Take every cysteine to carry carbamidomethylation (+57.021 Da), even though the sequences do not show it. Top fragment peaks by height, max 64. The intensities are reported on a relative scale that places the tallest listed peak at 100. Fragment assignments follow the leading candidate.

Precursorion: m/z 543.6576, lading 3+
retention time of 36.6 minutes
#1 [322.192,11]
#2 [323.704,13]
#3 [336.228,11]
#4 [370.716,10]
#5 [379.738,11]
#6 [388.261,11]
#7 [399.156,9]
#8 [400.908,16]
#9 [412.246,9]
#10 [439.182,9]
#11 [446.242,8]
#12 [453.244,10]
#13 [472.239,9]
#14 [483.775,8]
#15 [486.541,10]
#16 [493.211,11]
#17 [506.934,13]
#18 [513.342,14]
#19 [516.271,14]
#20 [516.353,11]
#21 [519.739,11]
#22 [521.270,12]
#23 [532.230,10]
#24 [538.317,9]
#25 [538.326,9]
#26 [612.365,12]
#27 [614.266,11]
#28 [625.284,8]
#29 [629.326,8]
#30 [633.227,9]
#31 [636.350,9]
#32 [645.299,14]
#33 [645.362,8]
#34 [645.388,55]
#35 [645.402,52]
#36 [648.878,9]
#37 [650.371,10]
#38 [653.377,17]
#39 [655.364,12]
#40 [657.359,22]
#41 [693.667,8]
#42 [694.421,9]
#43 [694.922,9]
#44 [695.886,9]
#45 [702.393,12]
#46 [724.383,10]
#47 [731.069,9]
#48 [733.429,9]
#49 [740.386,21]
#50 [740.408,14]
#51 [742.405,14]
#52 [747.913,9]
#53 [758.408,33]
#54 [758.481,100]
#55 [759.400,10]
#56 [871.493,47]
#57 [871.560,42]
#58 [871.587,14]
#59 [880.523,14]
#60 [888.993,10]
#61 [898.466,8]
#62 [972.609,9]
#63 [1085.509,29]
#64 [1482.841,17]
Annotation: y_4 (388.26) | y_5 +K (516.35) | y_6 +E (645.39) | y_7 +I (758.48) | y_7++ (379.74) | y_8 +I (871.56) | y_9 +T (972.61) | b_6 (657.36) | b_7 +T (758.41) | b_8 +I (871.49) | b_14 (1482.84) | b_7-H2O (740.39) | b_11-H2O++ (612.37) | b_14-NH3++ (733.43)
Candidate sequences:
#1 KNTEALTIIEKGLAK, secure, 99%
PTMs: none
Explained intensity: 40%
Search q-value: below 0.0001
Order taken from the database: K1-L6, G12-A14

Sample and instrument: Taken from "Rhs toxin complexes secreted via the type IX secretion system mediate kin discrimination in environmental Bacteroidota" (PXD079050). The material is from Chryseobacterium nematophagum. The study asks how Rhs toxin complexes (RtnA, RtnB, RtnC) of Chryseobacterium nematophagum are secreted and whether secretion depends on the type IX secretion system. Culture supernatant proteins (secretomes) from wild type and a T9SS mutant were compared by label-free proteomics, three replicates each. Conditions of this sample: material: culture supernatant (secreted proteins); time: overnight culture; extract: TCA precipitation. The digesting enzyme was trypsin. Run on timsTOF HT.